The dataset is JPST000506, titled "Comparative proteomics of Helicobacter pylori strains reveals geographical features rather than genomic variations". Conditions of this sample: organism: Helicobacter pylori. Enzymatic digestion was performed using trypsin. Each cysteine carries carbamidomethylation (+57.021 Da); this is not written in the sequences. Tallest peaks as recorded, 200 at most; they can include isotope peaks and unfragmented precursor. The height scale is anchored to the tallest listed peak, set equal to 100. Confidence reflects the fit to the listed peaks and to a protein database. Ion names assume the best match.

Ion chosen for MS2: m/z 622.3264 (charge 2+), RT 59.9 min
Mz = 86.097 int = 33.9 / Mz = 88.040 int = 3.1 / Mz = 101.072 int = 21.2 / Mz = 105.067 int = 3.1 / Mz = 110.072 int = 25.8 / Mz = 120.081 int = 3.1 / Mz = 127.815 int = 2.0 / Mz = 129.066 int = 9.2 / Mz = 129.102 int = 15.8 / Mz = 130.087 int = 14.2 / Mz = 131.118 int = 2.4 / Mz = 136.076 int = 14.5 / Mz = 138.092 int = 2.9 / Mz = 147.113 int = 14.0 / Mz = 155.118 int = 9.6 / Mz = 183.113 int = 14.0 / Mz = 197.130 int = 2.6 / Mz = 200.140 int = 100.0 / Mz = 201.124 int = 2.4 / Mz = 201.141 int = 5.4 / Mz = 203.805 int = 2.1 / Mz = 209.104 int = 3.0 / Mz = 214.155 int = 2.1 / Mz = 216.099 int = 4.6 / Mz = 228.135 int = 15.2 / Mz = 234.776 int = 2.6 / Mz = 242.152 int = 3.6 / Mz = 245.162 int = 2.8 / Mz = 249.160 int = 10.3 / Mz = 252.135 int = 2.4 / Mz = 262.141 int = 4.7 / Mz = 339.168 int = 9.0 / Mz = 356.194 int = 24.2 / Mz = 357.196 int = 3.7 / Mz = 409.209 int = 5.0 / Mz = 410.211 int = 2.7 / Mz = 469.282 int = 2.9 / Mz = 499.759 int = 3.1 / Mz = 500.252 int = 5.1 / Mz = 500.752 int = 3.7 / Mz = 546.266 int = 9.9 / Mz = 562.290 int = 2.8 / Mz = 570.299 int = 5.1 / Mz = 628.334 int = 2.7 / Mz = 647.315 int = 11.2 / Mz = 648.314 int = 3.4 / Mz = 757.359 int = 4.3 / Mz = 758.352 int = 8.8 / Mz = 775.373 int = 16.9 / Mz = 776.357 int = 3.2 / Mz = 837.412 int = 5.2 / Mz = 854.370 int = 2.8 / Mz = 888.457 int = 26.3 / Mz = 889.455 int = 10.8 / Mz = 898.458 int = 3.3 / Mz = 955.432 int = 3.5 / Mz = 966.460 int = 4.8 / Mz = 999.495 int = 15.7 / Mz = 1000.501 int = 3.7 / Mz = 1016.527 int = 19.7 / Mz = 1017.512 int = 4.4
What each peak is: 86.10 = immonium L/I, 88.04 = immonium D, 101.07 = immonium Q, 110.07 = immonium H, 120.08 = immonium F, 129.10 = y1-H2O, 130.09 = y1-NH3, 147.11 = y1, 200.14 = a2, 201.14 = a2 isotope, 214.16 = int LQ-CO, 228.14 = b2, 242.15 = int LQ, 262.14 = y2, 339.17 = b3-NH3, 356.19 = b3, 357.20 = b3 isotope, 409.21 = y3, 410.21 = y3 isotope, 469.28 = b4, 499.76 = y8-H2O 2+, 500.25 = y8-NH3 2+, 500.75 = y8-NH3 2+ isotope, 546.27 = y4, 647.32 = y5, 648.31 = y5 isotope, 757.36 = y6-H2O, 758.35 = y6-NH3, 775.37 = y6, 888.46 = y7, 889.46 = y7 isotope, 999.50 = y8-NH3, 1000.50 = y8-NH3 isotope, 1016.53 = y8
Possible sequences: {"NLQLQTHFDK": 0.99}
Precursor error: +2.1 ppm
Share of listed intensity explained: 78%
Backbone bonds with an ion: 8 of 9
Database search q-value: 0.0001
Neutral mass: 1242.638 Da